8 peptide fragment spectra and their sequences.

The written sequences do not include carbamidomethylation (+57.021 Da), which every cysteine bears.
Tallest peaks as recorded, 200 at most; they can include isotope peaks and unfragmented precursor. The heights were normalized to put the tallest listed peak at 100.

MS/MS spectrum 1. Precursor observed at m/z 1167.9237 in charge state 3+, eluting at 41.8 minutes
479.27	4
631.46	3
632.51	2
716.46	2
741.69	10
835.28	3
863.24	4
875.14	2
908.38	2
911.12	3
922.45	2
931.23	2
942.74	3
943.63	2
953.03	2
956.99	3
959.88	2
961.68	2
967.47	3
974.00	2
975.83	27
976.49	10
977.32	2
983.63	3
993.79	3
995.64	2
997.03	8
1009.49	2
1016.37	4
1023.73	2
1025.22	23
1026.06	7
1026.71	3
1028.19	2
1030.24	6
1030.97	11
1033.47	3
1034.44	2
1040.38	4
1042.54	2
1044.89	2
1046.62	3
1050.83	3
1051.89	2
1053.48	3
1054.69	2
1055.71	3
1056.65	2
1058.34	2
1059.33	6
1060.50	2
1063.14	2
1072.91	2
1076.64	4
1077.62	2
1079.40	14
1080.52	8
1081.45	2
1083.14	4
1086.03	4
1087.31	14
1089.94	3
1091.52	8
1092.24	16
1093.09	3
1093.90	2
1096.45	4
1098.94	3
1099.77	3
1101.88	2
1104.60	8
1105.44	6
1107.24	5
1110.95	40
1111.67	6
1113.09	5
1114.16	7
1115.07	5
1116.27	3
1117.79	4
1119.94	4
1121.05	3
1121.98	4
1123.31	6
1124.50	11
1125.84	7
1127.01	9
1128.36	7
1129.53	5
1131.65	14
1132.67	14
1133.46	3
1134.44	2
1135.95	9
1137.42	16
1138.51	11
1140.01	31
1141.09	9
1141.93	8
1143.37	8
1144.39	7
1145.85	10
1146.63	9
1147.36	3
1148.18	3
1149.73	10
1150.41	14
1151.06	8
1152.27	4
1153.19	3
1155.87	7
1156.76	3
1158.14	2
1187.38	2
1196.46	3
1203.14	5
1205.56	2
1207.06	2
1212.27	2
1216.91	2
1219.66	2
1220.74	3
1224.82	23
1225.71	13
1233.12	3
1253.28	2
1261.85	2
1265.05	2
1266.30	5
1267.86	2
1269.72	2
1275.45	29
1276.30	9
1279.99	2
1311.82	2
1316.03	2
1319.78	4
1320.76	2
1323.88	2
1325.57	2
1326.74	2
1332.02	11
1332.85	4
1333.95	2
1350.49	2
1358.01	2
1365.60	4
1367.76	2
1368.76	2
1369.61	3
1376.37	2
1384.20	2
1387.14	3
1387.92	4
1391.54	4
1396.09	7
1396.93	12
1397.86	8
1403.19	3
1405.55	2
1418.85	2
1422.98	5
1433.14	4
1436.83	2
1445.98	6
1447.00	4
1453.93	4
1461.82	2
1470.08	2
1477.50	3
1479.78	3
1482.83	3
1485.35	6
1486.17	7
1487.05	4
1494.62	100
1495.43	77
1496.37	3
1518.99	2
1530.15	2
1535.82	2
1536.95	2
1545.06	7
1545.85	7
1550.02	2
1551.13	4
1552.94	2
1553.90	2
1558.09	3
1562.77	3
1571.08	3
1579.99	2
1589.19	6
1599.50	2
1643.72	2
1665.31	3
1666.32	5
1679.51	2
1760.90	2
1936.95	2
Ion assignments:
y5 631.46
y5 M+1 632.51
y12++ 741.69
y17++ 975.83
y18++ 1025.22
y9 1079.40
y9 M+1 1080.52
y31+++ 1110.95
b12 1111.67
y20++ 1140.01
y22++ or b13 1224.82
y23++ 1275.45
y24++ 1332.02
y27++ 1494.62
Rank 1: TAGPSTPVEITGINDVPQAGDRFVVFSDEKQAR [probable]

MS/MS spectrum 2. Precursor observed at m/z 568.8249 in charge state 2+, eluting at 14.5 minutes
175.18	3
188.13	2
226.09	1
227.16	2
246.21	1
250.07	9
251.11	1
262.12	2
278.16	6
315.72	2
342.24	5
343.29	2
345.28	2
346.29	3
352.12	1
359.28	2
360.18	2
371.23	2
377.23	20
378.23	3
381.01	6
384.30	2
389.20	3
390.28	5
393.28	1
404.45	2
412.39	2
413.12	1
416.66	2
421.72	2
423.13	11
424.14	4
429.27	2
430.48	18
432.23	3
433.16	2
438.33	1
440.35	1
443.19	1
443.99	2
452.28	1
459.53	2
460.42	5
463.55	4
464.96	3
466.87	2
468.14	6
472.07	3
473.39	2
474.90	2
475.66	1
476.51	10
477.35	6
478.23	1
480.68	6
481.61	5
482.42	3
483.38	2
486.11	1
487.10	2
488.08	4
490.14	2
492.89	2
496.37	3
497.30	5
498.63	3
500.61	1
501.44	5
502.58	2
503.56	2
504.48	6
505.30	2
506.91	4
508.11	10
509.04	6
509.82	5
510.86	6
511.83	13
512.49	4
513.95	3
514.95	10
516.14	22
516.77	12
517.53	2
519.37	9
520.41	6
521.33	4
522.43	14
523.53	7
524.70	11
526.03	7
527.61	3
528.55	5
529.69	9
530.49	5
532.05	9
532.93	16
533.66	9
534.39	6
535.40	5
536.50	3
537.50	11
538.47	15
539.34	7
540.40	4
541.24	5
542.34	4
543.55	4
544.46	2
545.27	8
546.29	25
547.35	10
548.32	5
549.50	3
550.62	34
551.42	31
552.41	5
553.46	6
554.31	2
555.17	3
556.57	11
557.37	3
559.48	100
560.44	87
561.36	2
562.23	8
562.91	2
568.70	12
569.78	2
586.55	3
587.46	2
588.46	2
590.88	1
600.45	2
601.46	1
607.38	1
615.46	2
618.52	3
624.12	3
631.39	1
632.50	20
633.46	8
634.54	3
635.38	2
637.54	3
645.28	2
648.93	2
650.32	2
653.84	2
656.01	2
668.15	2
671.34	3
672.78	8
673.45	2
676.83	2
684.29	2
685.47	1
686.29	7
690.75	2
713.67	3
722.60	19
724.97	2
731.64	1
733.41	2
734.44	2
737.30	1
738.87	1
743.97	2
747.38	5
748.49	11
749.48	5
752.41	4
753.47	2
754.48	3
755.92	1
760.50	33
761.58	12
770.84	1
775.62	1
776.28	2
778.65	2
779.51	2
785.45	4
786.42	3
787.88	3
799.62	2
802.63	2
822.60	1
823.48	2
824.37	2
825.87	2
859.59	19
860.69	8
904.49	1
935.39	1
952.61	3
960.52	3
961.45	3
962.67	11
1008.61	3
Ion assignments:
y1 175.18
a2 250.07
b2 278.16
b3-H2O 359.28
b3 377.23
b3 M+1 378.23
y3 390.28
y7++ 430.48
y8++ 511.83
y4 519.37
p-H2O++ 559.48
y5 632.50
y5 M+1 633.46
b6 747.38
y6 760.50
y6 M+1 761.58
y7 859.59
y7 M+1 860.69
b8 962.67
Rank 1: NYVKLESKR [secure]

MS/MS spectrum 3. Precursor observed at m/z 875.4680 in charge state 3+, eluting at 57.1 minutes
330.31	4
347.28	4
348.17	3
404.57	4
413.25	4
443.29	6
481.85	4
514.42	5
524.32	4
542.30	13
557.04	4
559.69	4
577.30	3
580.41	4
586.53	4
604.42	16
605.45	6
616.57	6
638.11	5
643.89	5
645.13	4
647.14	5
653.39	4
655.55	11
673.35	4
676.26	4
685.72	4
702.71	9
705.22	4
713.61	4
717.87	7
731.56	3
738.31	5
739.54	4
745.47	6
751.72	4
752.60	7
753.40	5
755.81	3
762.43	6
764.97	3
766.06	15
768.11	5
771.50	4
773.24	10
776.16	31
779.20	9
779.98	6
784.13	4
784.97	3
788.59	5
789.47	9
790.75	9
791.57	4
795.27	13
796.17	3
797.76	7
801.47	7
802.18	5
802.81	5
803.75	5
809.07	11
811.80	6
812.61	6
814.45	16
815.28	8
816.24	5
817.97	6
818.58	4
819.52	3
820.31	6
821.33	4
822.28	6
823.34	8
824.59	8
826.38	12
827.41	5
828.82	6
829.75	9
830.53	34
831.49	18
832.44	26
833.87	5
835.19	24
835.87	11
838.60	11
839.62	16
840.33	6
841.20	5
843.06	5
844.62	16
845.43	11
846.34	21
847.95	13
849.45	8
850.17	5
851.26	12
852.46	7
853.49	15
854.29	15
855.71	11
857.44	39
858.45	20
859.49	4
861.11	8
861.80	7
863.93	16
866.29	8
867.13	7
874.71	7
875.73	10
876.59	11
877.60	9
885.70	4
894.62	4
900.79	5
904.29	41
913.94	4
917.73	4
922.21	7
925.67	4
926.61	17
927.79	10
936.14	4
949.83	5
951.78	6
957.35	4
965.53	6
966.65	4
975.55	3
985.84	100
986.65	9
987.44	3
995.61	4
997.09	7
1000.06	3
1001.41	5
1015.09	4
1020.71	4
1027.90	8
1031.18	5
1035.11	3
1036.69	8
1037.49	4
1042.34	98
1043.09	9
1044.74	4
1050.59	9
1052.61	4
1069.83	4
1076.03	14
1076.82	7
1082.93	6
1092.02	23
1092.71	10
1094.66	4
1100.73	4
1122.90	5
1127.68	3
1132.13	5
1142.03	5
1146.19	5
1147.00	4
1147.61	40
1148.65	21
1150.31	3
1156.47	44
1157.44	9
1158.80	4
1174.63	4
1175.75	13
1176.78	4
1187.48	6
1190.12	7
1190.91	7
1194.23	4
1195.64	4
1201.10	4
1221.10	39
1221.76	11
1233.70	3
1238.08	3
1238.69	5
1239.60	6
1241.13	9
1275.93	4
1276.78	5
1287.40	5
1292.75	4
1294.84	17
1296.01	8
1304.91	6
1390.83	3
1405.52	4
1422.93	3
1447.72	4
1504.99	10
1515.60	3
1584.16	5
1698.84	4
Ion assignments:
b4 443.29
b5 542.30
b6 655.55
y15++ 795.27
y22+++ 814.45
y16++ 830.53
y17++ 904.29
y9 926.61
y9 M+1 927.79
b8 965.53
b8 M+1 966.65
y18++ 985.84
y19++ 1042.34
y20++ 1092.02
y21++ 1156.47
b22++ 1175.75
y22++ 1221.10
b15 1698.84
Rank 1: ALEEVIYFASYVVVDPGPTGLEKK [probable]

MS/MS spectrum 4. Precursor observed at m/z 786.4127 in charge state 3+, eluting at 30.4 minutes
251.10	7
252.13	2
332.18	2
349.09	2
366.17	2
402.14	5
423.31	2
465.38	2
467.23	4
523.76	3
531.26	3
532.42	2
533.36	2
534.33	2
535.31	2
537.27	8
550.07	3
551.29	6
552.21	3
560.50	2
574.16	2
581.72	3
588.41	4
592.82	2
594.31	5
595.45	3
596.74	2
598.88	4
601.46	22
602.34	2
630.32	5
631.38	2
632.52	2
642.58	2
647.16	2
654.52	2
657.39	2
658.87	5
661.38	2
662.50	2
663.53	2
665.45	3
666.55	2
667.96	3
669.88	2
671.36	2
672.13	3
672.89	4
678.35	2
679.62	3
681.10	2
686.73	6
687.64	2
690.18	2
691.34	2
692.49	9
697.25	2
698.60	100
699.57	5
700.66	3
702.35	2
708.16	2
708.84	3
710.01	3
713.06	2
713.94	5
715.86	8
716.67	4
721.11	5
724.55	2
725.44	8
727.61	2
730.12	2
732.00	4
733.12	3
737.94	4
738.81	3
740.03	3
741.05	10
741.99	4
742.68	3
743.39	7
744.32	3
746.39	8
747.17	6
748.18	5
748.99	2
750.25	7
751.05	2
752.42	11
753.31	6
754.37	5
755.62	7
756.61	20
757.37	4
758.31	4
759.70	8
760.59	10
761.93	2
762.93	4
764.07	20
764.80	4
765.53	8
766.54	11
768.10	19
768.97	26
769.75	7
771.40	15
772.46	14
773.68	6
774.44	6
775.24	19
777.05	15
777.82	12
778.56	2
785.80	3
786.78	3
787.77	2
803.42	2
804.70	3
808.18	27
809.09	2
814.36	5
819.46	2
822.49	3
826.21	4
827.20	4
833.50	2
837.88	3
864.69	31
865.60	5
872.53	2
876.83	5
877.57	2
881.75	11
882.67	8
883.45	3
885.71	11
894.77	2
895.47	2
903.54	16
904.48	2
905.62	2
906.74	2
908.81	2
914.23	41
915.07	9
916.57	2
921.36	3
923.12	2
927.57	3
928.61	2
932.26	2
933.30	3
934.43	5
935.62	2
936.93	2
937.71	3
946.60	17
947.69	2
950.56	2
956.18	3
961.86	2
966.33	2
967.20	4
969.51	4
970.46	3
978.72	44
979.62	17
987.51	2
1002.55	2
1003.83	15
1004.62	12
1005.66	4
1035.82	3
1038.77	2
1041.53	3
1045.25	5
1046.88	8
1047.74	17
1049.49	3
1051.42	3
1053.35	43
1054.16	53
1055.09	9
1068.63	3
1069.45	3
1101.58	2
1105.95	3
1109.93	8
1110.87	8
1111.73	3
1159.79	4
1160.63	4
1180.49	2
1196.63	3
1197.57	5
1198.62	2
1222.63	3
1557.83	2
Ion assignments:
b4 531.26
y5 588.41
y10++ 601.46
b5 630.32
b5 M+1 631.38
y18+++ 698.60
b6-H2O 725.44
b6 743.39
b6 M+1 744.32
y7-NH3 771.40
y14++ 808.18
b7 814.36
y15++ 864.69
b15++ 885.71
y16++ 914.23
b8 927.57
b8 M+1 928.61
y17++ or b17++ 978.72
b9 1041.53
y18++ 1046.88
Rank 1: TYHEVIAINDERQTVSVLNR [secure]

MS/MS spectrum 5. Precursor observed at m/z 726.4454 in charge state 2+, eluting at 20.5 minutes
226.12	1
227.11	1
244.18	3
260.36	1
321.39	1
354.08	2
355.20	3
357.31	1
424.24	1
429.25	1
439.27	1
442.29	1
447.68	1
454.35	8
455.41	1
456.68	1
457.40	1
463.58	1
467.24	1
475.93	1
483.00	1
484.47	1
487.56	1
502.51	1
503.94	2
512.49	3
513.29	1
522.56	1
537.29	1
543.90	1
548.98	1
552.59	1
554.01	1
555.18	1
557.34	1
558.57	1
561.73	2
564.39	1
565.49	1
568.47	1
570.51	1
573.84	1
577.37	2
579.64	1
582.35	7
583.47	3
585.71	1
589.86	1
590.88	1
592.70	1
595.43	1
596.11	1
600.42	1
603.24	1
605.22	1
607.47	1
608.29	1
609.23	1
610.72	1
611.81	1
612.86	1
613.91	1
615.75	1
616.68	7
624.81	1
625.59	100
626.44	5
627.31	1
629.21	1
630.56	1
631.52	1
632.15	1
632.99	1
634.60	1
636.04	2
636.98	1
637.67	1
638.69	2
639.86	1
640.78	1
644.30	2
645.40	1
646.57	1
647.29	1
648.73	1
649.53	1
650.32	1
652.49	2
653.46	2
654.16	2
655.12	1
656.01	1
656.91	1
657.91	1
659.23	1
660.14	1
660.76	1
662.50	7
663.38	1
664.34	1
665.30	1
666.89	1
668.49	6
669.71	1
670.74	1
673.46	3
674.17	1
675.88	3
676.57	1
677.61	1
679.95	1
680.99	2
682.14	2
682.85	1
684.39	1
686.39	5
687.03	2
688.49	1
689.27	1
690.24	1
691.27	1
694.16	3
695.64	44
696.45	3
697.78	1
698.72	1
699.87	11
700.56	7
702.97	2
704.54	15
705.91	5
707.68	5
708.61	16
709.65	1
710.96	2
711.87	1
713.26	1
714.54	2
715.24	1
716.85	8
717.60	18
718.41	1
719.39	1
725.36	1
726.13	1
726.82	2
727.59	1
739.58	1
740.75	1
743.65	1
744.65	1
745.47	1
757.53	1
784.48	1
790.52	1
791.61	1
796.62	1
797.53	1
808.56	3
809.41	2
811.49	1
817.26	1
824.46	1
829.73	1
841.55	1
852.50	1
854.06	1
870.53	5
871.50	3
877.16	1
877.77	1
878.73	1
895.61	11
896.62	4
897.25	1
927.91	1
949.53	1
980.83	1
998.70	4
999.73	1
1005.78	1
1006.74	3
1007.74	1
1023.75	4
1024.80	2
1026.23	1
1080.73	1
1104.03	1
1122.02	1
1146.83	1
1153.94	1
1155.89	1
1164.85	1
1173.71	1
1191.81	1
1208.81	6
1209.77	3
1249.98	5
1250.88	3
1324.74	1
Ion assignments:
y2 244.18
y4 454.35
y4 M+1 455.41
y9++ 512.49
y5 582.35
y5 M+1 583.47
y11++ 625.59
b6 644.30
b6 M+1 645.40
y12++ 675.88
y6 695.64
y6 M+1 696.45
p-H2O++ 717.60
y7 808.56
b8 870.53
b8 M+1 871.50
y8 895.61
y8 M+1 896.62
b9 998.70
b9 M+1 999.73
y9-NH3 1006.74
y9-NH3 M+1 1007.74
y9 1023.75
y9 M+1 1024.80
b11 1208.81
b11 M+1 1209.77
y11 1249.98
y11 M+1 1250.88
Rank 1: TTPEKSLLKPLPK [secure]

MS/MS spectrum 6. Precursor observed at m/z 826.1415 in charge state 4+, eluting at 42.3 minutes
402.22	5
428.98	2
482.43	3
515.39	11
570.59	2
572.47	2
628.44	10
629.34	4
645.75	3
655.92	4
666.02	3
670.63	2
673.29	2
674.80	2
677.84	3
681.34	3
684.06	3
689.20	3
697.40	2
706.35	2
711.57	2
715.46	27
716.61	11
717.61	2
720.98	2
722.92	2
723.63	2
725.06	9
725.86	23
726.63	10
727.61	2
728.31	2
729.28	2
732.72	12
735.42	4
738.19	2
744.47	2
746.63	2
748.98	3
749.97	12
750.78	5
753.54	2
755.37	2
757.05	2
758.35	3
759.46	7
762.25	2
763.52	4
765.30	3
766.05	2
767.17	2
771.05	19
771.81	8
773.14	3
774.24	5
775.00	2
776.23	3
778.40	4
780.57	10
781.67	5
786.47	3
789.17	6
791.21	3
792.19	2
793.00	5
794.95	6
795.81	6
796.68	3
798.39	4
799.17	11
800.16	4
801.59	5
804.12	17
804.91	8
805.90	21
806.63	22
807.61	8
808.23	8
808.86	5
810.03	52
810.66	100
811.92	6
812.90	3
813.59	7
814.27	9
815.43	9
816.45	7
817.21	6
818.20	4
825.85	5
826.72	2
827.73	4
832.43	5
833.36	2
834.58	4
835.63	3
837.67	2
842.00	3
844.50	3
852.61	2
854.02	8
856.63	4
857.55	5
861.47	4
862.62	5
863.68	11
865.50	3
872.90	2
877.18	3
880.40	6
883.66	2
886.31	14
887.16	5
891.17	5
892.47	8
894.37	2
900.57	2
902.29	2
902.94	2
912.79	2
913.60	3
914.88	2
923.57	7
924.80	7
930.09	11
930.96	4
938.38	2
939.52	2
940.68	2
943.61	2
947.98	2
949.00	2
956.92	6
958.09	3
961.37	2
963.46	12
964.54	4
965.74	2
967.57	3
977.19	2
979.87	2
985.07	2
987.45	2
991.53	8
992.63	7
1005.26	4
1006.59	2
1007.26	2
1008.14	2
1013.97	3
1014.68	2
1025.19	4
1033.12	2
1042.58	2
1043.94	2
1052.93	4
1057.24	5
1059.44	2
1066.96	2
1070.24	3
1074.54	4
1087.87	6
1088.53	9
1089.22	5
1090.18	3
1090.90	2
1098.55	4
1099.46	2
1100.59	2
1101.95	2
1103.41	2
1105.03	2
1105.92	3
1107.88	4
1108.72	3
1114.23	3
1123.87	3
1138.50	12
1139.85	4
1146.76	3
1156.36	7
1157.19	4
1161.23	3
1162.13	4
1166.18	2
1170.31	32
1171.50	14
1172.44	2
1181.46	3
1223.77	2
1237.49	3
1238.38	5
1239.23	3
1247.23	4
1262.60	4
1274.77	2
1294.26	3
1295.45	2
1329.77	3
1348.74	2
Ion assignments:
y3 402.22
y4 515.39
y5 628.44
y5 M+1 629.34
y6 715.46
y6 M+1 716.61
b18+++ 732.72
b19+++ 771.05
y19+++ 780.57
y7-H2O 810.66
b23+++ 930.09
b8 963.46
b8 M+1 964.54
y9-H2O 1088.53
y19++ 1170.31
Rank 1: VGTRCCTKPESERM(+15.99)PCTEDYLSLILNR [secure]

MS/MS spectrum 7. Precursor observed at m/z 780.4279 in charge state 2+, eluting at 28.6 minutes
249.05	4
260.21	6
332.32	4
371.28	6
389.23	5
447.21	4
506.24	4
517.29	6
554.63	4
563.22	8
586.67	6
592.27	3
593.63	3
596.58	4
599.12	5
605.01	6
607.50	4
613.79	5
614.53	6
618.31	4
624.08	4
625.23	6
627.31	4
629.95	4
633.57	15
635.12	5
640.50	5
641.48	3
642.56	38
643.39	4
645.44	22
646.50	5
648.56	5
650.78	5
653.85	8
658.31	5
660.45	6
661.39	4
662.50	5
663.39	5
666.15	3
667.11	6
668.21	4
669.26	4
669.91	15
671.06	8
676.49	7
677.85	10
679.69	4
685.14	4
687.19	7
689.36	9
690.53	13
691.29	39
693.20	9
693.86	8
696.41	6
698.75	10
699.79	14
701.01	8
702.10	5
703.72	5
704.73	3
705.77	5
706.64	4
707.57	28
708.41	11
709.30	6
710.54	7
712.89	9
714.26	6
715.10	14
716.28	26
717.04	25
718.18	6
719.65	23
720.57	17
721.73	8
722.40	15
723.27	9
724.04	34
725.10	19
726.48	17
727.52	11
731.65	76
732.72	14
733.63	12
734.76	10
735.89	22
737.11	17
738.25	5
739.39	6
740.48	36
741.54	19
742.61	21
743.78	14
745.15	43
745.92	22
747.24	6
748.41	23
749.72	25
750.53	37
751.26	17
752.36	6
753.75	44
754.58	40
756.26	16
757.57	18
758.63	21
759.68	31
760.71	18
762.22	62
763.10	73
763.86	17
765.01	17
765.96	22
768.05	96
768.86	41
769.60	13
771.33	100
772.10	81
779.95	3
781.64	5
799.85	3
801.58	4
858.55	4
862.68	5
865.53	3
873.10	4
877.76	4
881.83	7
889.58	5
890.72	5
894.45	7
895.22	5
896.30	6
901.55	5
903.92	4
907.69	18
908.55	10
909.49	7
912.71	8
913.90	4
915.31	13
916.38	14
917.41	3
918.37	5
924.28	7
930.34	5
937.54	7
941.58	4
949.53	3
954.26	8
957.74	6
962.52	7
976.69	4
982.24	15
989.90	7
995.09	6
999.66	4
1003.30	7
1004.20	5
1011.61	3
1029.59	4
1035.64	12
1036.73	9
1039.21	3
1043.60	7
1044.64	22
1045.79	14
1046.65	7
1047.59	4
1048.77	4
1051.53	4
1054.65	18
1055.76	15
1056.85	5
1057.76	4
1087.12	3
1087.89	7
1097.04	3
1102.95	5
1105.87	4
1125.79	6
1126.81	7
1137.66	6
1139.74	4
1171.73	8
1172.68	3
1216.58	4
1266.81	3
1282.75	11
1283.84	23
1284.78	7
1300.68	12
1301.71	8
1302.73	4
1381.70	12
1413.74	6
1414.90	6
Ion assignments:
y2 260.21
y3 389.23
b5 506.24
y4 517.29
y11++ 642.56
y5 645.44
y5 M+1 646.50
y12++ 724.04
p-H2O++ 771.33
y7 907.69
y7 M+1 908.55
b8 915.31
b9 1043.60
y8 1054.65
y8 M+1 1055.76
b10 1171.73
b10 M+1 1172.68
b11-H2O 1282.75
y11 1283.84
y11 M+1 1284.78
b11 1300.68
b11 M+1 1301.71
b12 1413.74
b12 M+1 1414.90
Rank 1: IYGTAFFDKKELK [secure]

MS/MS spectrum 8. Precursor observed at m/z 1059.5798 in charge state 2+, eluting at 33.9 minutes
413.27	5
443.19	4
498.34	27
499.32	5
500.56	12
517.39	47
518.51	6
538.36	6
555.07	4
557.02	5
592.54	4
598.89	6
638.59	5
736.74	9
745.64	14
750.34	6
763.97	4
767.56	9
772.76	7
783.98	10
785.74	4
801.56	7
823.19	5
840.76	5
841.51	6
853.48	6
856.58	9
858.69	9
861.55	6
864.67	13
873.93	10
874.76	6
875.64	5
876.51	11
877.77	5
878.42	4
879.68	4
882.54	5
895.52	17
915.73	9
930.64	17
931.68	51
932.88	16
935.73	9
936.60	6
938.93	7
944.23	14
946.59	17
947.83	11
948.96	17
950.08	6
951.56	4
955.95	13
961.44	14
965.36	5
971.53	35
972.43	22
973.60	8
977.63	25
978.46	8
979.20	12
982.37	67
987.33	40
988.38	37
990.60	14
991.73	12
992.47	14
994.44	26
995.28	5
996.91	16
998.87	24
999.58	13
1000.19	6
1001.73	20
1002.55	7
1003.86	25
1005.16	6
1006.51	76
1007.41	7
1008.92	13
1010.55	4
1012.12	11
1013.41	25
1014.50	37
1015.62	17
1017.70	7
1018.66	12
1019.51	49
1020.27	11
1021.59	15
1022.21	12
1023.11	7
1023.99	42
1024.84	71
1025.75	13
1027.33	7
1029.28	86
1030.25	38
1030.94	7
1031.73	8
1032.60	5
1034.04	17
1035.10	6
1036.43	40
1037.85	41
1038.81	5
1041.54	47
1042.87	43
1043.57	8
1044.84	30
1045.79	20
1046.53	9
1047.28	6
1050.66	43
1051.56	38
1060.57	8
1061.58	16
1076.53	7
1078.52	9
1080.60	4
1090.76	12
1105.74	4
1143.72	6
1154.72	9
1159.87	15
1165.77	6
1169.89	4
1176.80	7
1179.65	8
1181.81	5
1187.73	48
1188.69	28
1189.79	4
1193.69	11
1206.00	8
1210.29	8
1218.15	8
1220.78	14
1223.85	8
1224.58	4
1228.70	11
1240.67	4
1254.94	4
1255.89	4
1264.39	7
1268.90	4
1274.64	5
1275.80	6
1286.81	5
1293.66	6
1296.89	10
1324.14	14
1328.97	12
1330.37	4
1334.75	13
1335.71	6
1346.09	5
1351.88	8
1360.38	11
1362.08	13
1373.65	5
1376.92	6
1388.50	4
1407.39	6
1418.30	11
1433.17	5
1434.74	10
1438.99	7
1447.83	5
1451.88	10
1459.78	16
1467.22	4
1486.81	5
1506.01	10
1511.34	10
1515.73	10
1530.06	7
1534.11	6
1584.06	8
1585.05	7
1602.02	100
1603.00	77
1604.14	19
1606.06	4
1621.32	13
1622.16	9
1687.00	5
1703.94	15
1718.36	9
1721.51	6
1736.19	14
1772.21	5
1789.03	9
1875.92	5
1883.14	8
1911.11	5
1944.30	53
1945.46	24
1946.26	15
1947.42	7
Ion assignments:
b4 498.34
b4 M+1 499.32
y4 517.39
y4 M+1 518.51
b5-NH3 538.36
y6 745.64
b7 767.56
y7-H2O 856.58
b8-H2O 877.77
b8 895.52
y8 931.68
y8 M+1 932.88
y16++ 946.59
p-H2O++ 1050.66
b10-H2O 1169.89
b10 1187.73
b10 M+1 1188.69
y10 1223.85
y11-NH3 1334.75
y11-NH3 M+1 1335.71
y11 1351.88
b13 1486.81
b14-H2O 1584.06
b14 1602.02
b14 M+1 1603.00
y15 1736.19
b17 1944.30
b17 M+1 1945.46
Rank 1: IIRDGIVQYEGELDTLKR [secure]

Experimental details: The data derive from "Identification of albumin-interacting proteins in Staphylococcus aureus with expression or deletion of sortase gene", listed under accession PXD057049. The sample is from Staphylococcus aureus. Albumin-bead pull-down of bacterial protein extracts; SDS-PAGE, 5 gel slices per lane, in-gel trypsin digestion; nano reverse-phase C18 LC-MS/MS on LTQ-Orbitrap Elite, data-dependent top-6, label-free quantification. The sample: genotype: wild type; treatment: albumin bait; extract: albumin pull-down. The digest was prepared with trypsin. The instrument was LTQ Orbitrap Elite, and the fragmentation method was CID. Expect fragment mass errors of up to 0.5 m/z.